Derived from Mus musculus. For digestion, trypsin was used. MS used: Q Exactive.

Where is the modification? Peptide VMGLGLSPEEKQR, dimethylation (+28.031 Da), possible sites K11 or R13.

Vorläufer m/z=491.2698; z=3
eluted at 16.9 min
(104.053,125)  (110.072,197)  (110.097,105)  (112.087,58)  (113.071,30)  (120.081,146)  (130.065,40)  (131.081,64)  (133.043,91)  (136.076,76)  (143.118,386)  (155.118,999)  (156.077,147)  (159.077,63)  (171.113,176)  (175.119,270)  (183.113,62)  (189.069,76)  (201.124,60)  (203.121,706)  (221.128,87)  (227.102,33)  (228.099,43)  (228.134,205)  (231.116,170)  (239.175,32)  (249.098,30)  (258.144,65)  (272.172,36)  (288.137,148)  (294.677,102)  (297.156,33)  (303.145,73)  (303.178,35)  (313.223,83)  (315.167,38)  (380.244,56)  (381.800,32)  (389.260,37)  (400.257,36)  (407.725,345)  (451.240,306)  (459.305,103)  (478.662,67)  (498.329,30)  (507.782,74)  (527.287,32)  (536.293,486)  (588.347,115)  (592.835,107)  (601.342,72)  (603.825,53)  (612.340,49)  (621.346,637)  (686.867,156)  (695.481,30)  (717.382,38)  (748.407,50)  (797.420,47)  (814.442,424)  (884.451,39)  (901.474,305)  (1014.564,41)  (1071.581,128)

Localization to K11 is in line with y1 at 175.119 and y2 at 303.178; localization to R13 is not. The modification resides on K11; written in full, VMGLGLSPEEK[+28.0313]QR.

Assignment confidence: 90%
Identified fragments: 175.119 y1, 303.178 y2, 459.305 y3, 588.347 y4, 294.677 y4 2+, 717.382 y5, 814.442 y6, 407.725 y6 2+, 901.474 y7, 451.240 y7 2+, 1014.564 y8, 507.782 y8 2+, 1071.581 y9, 536.293 y9 2+, 592.835 y10 2+, 621.346 y11 2+, 686.867 y12 2+, 231.116 b2, 288.137 b3, 884.451 b9, 797.420 y6-NH3, 527.287 y9-H2O 2+, 612.340 y11-H2O 2+, 203.121 a2, 143.118 int GL-CO, 171.113 int GL, 183.113 int LS-H2O, 189.069 int MG, 201.124 int LS, 227.102 int PE, 228.134 int GLG, 258.144 int GLS, 104.053 Imm-M, 112.087 Imm-R-NH3